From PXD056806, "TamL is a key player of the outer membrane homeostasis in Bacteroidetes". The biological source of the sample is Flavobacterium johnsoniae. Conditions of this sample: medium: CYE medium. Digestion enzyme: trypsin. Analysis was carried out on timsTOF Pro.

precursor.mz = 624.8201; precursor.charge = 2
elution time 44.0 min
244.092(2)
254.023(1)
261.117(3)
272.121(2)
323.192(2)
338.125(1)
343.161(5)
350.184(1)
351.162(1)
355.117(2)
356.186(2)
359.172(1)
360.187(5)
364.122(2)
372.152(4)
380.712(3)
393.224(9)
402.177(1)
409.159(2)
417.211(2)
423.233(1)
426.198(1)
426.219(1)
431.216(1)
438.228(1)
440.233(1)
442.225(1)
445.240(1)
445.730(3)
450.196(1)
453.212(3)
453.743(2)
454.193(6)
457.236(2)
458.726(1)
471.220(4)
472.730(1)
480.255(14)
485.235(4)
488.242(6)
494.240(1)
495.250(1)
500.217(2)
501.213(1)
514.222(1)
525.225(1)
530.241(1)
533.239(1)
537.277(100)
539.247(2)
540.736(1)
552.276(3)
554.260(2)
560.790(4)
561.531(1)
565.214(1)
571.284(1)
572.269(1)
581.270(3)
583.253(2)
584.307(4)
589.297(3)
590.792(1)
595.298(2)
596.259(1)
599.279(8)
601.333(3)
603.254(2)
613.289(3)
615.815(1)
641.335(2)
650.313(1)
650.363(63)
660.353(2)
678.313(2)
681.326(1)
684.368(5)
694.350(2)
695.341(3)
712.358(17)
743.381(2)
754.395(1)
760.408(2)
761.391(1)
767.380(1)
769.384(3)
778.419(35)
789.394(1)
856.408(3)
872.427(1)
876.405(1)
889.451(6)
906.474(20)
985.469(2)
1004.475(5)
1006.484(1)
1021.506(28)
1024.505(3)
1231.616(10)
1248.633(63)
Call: AGVDQQIGSAFR (confidence 0.99)
Formula: C53H85N17O18
Calculated monoisotopic mass: 1247.6258 Da
Precursor mass error: -0.2 ppm
Share of listed intensity explained: 78%
Backbone bonds with an ion: 9 of 11
Protein match: TonB-linked outer membrane protein, SusC/RagA family (SAMN05444388_11739, A0A1M5VFT2)
Location: 343-354
Organism: Flavobacterium johnsoniae
Neutral mass: 1247.626 Da
Order not fixed by the main ion series: A10-R12
Peak assignments:
m/z 393.224: y3
m/z 480.255: y4
m/z 537.277: y5
m/z 650.363: y6
m/z 778.419: y7
m/z 906.474: y8
m/z 453.743: y8++
m/z 1021.506: y9
m/z 560.790: y10++
m/z 589.297: y11++
m/z 343.161: b4
m/z 471.220: b5
m/z 599.279: b6
m/z 712.358: b7
m/z 769.384: b8
m/z 856.408: b9
m/z 760.408: y7-H2O
m/z 761.391: y7-NH3
m/z 380.712: y7-H2O++
m/z 889.451: y8-NH3
m/z 1004.475: y9-NH3
m/z 552.276: y10-NH3++
m/z 453.212: b5-H2O
m/z 454.193: b5-NH3
m/z 581.270: b6-H2O
m/z 694.350: b7-H2O
m/z 695.341: b7-NH3
m/z 571.284: a6
m/z 684.368: a7
m/z 615.815: prec-H2O++
m/z 1248.633: prec
m/z 244.092: int DQ
m/z 372.152: int DQQ
m/z 485.235: int DQQI